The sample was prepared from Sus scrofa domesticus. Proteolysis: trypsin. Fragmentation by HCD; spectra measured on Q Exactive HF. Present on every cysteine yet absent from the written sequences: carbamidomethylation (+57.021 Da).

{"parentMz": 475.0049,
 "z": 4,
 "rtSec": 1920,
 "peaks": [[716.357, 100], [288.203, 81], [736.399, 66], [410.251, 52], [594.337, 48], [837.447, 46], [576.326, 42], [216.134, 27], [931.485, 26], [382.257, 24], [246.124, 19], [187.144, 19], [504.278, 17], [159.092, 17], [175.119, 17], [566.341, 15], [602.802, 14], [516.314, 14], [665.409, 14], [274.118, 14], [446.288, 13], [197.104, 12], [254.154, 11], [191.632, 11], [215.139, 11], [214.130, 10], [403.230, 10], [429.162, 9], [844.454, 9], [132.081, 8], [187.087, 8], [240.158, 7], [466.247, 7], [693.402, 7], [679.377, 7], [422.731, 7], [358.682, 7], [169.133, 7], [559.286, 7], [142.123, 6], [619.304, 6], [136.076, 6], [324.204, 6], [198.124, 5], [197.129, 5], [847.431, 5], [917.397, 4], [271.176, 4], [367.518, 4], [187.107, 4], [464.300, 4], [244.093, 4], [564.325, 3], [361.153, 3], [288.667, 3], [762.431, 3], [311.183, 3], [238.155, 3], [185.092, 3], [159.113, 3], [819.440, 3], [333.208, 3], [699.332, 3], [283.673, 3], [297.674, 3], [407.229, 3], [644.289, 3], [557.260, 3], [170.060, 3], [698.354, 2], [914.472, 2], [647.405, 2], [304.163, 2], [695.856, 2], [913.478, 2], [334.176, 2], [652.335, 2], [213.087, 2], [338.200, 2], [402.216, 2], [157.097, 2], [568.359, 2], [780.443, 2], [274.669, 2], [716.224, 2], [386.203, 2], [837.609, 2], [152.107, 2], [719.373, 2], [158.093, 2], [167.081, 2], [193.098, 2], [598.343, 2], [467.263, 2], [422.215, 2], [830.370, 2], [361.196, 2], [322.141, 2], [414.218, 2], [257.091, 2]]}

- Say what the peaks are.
  157.097 internal PS-CO; 158.093 y1-NH3; 159.092 imm. W; 159.113 internal SV-CO; 167.081 internal PS-H2O; 169.133 internal PV-CO; 175.119 y1; 185.092 internal PS; 187.107 internal SV; 197.104 b2-NH3; 197.129 internal PV; 198.124 internal SK-H2O; 213.087 internal PD; 214.130 b2; 216.134 internal SK; 246.124 internal SW-CO; 254.154 b5 2+; 271.176 y2-NH3; 274.118 internal SW; 288.203 y2; 288.667 b6-H2O 2+; 297.674 b6 2+; 311.183 b3; 338.200 b7-H2O 2+; 358.682 y6 2+; 361.153 internal SWS; 382.257 a4; 386.203 y3-NH3; 402.216 internal WSK; 403.230 y3; 410.251 b4; 414.218 y7-NH3 2+; 422.731 y7 2+; 429.162 internal PDTD; 466.247 y8 2+; 504.278 y4; 559.286 y9 2+; 566.341 a6; 576.326 b6-H2O; 594.337 b6; 602.802 y10 2+; 619.304 y5; 652.335 y11 2+; 665.409 a7; 693.402 b7; 695.856 y12 2+; 698.354 y6-H2O; 699.332 y6-NH3; 716.357 y6; 762.431 b8-H2O; 780.443 b8; 844.454 y7; 913.478 y8-H2O; 931.485 y8

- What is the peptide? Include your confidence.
  #1 GRPVPSVSWSKPDTDLR (almost certain, 99%)

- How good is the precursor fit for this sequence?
  By calculation the m/z is 475.0036, which means an error of +2.7 ppm.